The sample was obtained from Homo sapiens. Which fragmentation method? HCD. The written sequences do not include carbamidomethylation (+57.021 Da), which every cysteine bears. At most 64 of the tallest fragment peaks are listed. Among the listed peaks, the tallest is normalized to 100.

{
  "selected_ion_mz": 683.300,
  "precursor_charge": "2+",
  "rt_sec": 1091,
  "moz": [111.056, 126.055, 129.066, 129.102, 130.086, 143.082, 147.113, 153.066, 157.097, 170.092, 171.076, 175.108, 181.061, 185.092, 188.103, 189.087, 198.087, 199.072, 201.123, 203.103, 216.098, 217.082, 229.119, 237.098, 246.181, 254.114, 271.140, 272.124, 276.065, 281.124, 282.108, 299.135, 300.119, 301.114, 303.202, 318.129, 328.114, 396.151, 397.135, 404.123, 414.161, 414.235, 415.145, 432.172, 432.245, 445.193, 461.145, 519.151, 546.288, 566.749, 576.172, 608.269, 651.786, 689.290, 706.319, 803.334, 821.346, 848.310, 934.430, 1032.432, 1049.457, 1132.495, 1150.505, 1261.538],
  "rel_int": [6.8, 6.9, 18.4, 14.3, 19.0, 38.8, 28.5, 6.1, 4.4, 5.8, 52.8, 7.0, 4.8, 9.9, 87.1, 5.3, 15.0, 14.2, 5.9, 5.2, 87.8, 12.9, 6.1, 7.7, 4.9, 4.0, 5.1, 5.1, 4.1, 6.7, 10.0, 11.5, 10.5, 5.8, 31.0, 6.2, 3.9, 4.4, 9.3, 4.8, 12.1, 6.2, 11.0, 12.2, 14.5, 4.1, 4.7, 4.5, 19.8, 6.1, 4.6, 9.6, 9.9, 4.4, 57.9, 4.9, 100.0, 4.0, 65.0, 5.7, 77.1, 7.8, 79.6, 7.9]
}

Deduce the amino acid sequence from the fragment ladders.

The precursor has m/z 683.300 and charge 2+, which gives a neutral mass of 1364.585 Da.

y series, C-terminal residue first, counted from water plus a proton (19.018):
y1 147.113: +128.095 = K
y2 246.181: +99.068 = V
y3 303.202: +57.021 = G
y4 432.245: +129.043 = E
y5 546.288: +114.043 = N
y6 706.319: +160.031 = C(+57.02)
y7 821.346: +115.027 = D
y8 934.430: +113.084 = L/I
y9 1049.457: +115.027 = D
y10 1150.505: +101.048 = T
How far from the last y ion to MH+? 215.09 = a mass that would fit N + T, or Q + S

b series, read from the N-terminus, starting from a proton (1.007):
b2 216.098: +215.091 = a mass that would fit N + T, or Q + S
b4 432.172: +216.074 = a mass that would fit D + T, or E + S

So far the sequence reads [gap 215.091]TDLDCNEGVK, with masses in place of the unread parts. Read L as L or I.

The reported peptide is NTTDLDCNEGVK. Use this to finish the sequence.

The gap of 215.091 is NT, calculated 215.091.
Peptide mass: 1364.588 Da (calculated).

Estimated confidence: 99%
Labelled peaks:
| m/z | ion |
|---|---|
| 147.113 | y1 |
| 246.181 | y2 |
| 303.202 | y3 |
| 432.245 | y4 |
| 546.288 | y5 |
| 706.319 | y6 |
| 821.346 | y7 |
| 934.430 | y8 |
| 1049.457 | y9 |
| 1150.505 | y10 |
| 216.098 | b2 |
| 432.172 | b4 |
| 129.102 | y1-H2O |
| 130.086 | y1-NH3 |
| 414.235 | y4-H2O |
| 689.290 | y6-NH3 |
| 803.334 | y7-H2O |
| 1032.432 | y9-NH3 |
| 1132.495 | y10-H2O |
| 566.749 | y10-H2O 2+ |
| 198.087 | b2-H2O |
| 199.072 | b2-NH3 |
| 299.135 | b3-H2O |
| 300.119 | b3-NH3 |
| 414.161 | b4-H2O |
| 415.145 | b4-NH3 |
| 188.103 | a2 |
| 157.097 | internal GV |
| 175.108 | internal TT-CO |
| 185.092 | internal TT-H2O |
| 189.087 | internal TD-CO |
| 201.123 | internal DL-CO |
| 203.103 | internal TT |
| 217.082 | internal TD |
| 229.119 | internal DL |
| 276.065 | internal DC |
| 301.114 | internal NEG |
| 318.129 | internal TTD |
| 404.123 | internal CNE |
| 445.193 | internal TDLD |
| 461.145 | internal CNEG |
| 519.151 | internal DCNE |